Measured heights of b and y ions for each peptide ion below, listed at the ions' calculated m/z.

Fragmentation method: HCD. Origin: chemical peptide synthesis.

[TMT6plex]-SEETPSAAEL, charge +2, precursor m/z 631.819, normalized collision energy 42
	132.102[15%] (y1)
	261.145[1%] (y2)
	317.202[7%] (b1)
	446.245[20%] (b2)
	575.287[65%] (b3)
	676.335[100%] (b4)
	773.388[1%] (b5)
	860.420[29%] (b6)
	931.457[15%] (b7)
	1002.494[4%] (b8)

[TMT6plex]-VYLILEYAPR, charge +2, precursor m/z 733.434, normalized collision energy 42
	175.119[39%] (y1)
	272.172[53%] (y2)
	329.239[97%] (b1)
	343.209[18%] (y3)
	492.302[83%] (b2)
	506.272[78%] (y4)
	605.386[100%] (b3)
	635.315[10%] (y5)
	718.470[86%] (b4)
	748.399[17%] (y6)
	831.554[38%] (b5)
	861.483[18%] (y7)
	960.597[46%] (b6)
	974.567[17%] (y8)
	1123.660[6%] (b7)
	1137.630[34%] (y9)

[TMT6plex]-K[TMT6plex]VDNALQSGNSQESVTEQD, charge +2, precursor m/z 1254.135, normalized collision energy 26
	262.103[14%] (y2)
	391.146[3%] (y3)
	492.194[11%] (y4)
	587.428[9%] (b1)
	591.262[4%] (y5)
	678.294[8%] (y6)
	686.497[10%] (b2)
	786.941[4%] (b11²⁺)
	801.523[51%] (b3)
	807.337[6%] (y7)
	850.970[13%] (b12²⁺)
	915.492[52%] (b13²⁺)
	935.395[4%] (y8)
	959.008[42%] (b14²⁺)
	986.604[11%] (b5)
	1008.542[100%] (b15²⁺)
	1022.427[5%] (y9)
	1059.066[59%] (b16²⁺)
	1099.688[25%] (b6)
	1123.587[73%] (b17²⁺)
	1187.616[82%] (b18²⁺)
	1193.492[5%] (y11)
	1227.746[31%] (b7)
	1280.524[10%] (y12)
	1314.778[10%] (b8)
	1371.800[4%] (b9)
	1408.582[6%] (y13)
	1485.843[7%] (b10)
	1521.666[2%] (y14)
	1572.875[3%] (b11)
	1700.933[4%] (b12)
	1706.746[3%] (y16)
	1829.976[3%] (b13)

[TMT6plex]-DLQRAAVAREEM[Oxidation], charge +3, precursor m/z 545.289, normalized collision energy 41
	166.053[25%] (y1)
	295.096[1%] (y2)
	345.197[100%] (b1)
	371.724[57%] (b4²⁺)
	375.676[1%] (y6²⁺)
	407.243[8%] (b5²⁺)
	442.761[29%] (b6²⁺)
	458.281[68%] (b2)
	492.295[56%] (b7²⁺)
	527.814[48%] (b8²⁺)
	580.240[2%] (y4)
	586.340[29%] (b3)
	605.865[2%] (b9²⁺)
	645.335[7%] (y11²⁺)
	651.277[7%] (y5)
	670.386[1%] (b10²⁺)
	734.907[3%] (b11²⁺)
	750.345[5%] (y6)
	821.382[4%] (y7)
	892.419[4%] (y8)

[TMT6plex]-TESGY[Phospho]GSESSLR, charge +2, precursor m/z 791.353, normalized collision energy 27
	175.119[97%] (y1)
	288.203[21%] (y2)
	331.218[44%] (b1)
	375.235[22%] (y3)
	460.260[94%] (b2)
	462.267[100%] (y4)
	547.292[30%] (b3)
	591.310[9%] (y5)
	604.314[13%] (b4)
	735.363[12%] (y7)
	847.344[17%] (b5)
	1035.414[19%] (y9)
	1120.440[40%] (b8)
	1122.446[57%] (y10)
	1251.489[16%] (y11)
	1407.588[22%] (b11)

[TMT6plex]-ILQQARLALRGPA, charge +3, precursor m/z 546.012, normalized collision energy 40
	187.108[72%] (y2)
	244.129[42%] (y3)
	343.254[70%] (b1)
	400.230[20%] (y4)
	427.272[8%] (y8²⁺)
	456.338[100%] (b2)
	462.791[9%] (y9²⁺)
	470.301[47%] (b6²⁺)
	513.314[42%] (y5)
	526.843[22%] (b7²⁺)
	562.361[65%] (b8²⁺)
	590.849[16%] (y11²⁺)
	618.903[61%] (b9²⁺)
	647.391[61%] (y12²⁺)
	696.954[5%] (b10²⁺)
	697.436[81%] (y7)
	712.456[35%] (b4)
	783.493[19%] (b5)

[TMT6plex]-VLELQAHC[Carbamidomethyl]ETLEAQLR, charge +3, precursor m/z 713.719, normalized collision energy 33
	175.119[41%] (y1)
	288.203[9%] (y2)
	329.239[23%] (b1)
	416.262[9%] (y3)
	442.323[14%] (b2)
	487.299[45%] (y4)
	510.806[68%] (b7²⁺)
	571.365[91%] (b3)
	590.821[41%] (b8²⁺)
	616.341[36%] (y5)
	628.806[77%] (y10²⁺)
	655.342[45%] (b9²⁺)
	664.325[18%] (y11²⁺)
	684.449[64%] (b4)
	705.866[32%] (b10²⁺)
	729.425[32%] (y6)
	762.408[9%] (b11²⁺)
	784.896[14%] (y13²⁺)
	812.508[82%] (b5)
	826.929[23%] (b12²⁺)
	830.473[55%] (y7)
	862.448[9%] (b13²⁺)
	883.545[100%] (b6)
	905.959[9%] (y15²⁺)
	926.477[9%] (b14²⁺)
	959.516[59%] (y8)
	1020.604[5%] (b7)
	1119.546[100%] (y9)
	1256.605[18%] (y10)
	1327.642[9%] (y11)

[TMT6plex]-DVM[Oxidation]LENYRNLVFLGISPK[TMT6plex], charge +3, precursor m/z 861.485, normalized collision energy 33
	345.197[33%] (b1)
	376.276[33%] (y1)
	444.266[17%] (b2)
	473.328[100%] (y2)
	560.361[67%] (y3)
	730.466[67%] (y5)
	796.919[33%] (b11²⁺)
	833.428[33%] (b5)
	843.550[17%] (y6)
	870.453[33%] (b12²⁺)
	875.514[17%] (y13²⁺)
	926.995[33%] (b13²⁺)
	955.506[17%] (b14²⁺)
	990.619[33%] (y7)
	1055.564[17%] (b16²⁺)

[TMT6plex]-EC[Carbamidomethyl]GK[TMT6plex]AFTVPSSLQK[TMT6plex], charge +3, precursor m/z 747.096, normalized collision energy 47
	359.213[62%] (b1)
	376.276[100%] (y1)
	467.265[39%] (b4²⁺)
	502.784[49%] (b5²⁺)
	504.334[50%] (y2)
	519.243[22%] (b2)
	576.318[42%] (b6²⁺)
	617.418[15%] (y3)
	626.842[32%] (b7²⁺)
	676.376[9%] (b8²⁺)
	791.482[14%] (y5)
	888.535[33%] (y6)
	933.523[16%] (b4)
	987.604[2%] (y7)
	1004.560[11%] (b5)
	1088.651[1%] (y8)
	1151.628[6%] (b6)
	1235.720[1%] (y9)
	1252.676[3%] (b7)

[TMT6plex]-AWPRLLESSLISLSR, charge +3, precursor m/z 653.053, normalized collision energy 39
	175.119[100%] (y1)
	301.207[33%] (b1)
	370.724[67%] (b4²⁺)
	462.267[50%] (y4)
	487.287[67%] (b2)
	548.329[33%] (b7²⁺)
	575.351[50%] (y5)
	635.361[83%] (b9²⁺)
	688.435[17%] (y6)
	691.903[83%] (b10²⁺)
	735.936[17%] (y13²⁺)
	748.445[50%] (b11²⁺)
	775.467[17%] (y7)
	791.961[50%] (b12²⁺)
	862.499[50%] (y8)
	892.019[17%] (b14²⁺)
	991.542[33%] (y9)

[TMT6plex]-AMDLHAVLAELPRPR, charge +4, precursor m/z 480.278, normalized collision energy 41
	175.119[5%] (y1)
	263.166[6%] (y4²⁺)
	272.172[9%] (y2)
	301.207[10%] (b1)
	319.708[16%] (y5²⁺)
	384.230[2%] (y6²⁺)
	399.212[15%] (b5²⁺)
	419.748[7%] (y7²⁺)
	420.251[6%] (y11³⁺)
	432.248[8%] (b2)
	434.731[11%] (b6²⁺)
	476.290[16%] (y8²⁺)
	484.265[6%] (b7²⁺)
	525.326[11%] (y4)
	525.825[14%] (y9²⁺)
	540.807[1%] (b8²⁺)
	547.275[100%] (b3)
	561.343[20%] (y10²⁺)
	629.873[2%] (y11²⁺)
	638.410[5%] (y5)
	660.359[34%] (b4)
	767.452[4%] (y6)
	838.489[9%] (y7)
	951.573[5%] (y8)

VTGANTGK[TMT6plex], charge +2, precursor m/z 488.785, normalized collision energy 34
	201.123[36%] (b2)
	258.145[23%] (b3)
	376.276[24%] (y1)
	433.297[100%] (y2)
	534.345[73%] (y3)
	648.388[81%] (y4)
	719.425[9%] (y5)
	776.446[49%] (y6)

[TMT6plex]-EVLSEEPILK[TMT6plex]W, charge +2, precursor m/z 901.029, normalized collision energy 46
	359.213[100%] (b1)
	458.281[57%] (b2)
	562.355[16%] (y2)
	571.365[32%] (b3)
	658.397[23%] (b4)
	675.439[13%] (y3)
	787.440[24%] (b5)
	885.576[7%] (y5)
	916.482[19%] (b6)
	1013.535[8%] (b7)
	1126.619[4%] (b8)